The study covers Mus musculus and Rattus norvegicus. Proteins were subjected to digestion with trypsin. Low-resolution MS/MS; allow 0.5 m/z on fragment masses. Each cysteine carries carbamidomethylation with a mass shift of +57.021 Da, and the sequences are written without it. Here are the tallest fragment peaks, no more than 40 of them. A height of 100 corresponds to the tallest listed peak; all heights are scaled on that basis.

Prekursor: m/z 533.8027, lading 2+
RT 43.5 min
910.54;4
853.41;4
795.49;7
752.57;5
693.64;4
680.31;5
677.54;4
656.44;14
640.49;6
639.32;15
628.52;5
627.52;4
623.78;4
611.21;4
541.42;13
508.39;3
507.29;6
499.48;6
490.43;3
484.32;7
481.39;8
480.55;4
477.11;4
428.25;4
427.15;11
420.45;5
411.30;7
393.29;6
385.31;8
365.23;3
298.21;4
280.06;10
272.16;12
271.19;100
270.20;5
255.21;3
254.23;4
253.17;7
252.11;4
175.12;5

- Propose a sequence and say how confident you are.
  [+27.9949]-APTIDIRPR, 0.90

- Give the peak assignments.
  271.19: y4 2+, 639.32: b6, 656.44: y5, 541.42: y4, 280.06: b3-H2O, 385.31: y6 2+, 484.32: y8 2+, 795.49: b7, 640.49: b6 M+1, 393.29: b4-H2O, 270.20: a3, 175.12: y1, 752.57: y6-NH3, 298.21: b3

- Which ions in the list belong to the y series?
  y1, y4, y5, y6 and y8.

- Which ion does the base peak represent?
  It is y4 2+ at m/z 271.19: the last 4 residues (IRPR), charge 2+.